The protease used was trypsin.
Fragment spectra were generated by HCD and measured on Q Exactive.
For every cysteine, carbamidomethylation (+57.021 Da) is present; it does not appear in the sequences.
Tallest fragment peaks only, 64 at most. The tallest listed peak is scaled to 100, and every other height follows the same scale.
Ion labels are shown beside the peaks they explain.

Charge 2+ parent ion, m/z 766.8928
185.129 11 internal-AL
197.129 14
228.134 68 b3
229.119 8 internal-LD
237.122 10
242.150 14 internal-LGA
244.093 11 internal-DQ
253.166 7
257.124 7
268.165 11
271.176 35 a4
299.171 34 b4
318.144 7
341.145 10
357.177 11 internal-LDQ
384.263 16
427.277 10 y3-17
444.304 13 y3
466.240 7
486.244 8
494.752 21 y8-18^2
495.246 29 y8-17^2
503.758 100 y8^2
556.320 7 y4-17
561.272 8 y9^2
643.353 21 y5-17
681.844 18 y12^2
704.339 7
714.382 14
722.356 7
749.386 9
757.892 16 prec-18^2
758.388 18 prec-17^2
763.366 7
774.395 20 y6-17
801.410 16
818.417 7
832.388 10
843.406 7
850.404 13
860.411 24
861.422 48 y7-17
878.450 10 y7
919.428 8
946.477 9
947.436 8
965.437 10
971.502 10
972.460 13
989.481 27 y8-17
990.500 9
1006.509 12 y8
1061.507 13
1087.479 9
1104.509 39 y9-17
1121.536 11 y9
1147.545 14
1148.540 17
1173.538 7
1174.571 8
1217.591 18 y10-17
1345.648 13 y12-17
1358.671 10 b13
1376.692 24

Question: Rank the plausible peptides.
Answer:
* GLGALDQSMSELRR (confidence 90%)

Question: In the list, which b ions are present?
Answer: b3, b4 and b13.